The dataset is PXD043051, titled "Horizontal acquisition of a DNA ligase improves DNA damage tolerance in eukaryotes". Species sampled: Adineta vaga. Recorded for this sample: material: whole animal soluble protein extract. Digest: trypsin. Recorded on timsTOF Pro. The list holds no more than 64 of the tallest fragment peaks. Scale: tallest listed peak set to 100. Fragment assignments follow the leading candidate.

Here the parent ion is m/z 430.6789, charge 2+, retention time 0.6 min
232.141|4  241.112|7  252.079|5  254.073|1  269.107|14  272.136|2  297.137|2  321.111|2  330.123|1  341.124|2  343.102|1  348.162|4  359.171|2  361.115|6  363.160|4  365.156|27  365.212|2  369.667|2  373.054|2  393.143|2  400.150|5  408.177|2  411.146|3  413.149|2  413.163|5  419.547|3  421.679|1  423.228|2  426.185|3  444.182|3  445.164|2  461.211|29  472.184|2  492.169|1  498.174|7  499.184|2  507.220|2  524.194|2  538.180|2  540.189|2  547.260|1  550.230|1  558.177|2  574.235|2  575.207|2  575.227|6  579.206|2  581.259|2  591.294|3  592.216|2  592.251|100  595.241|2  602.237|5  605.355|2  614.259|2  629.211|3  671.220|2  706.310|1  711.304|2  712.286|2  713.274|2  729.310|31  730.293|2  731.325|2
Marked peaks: 232.141: y2 +GR, 461.211: y4 +ND, 592.251: y5 +M, 729.310: y6 +H, 365.156: y6²⁺, 269.107: b2 +MH, 400.150: b3 +M, 629.211: b5 +ND, 444.182: y4-NH3, 574.235: y5-H2O, 575.227: y5-NH3, 711.304: y6-H2O, 712.286: y6-NH3, 241.112: a2, 421.679: precursor-H2O²⁺, 498.174: internal-HMND
Candidate peptides:
* MHMNDGR [probable]
Modified residues: none
Formula: C32H53N13O11S2
Precursor error: +0.4 ppm
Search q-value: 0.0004
Order not fixed by the main ion series: N4-D5, G6-R7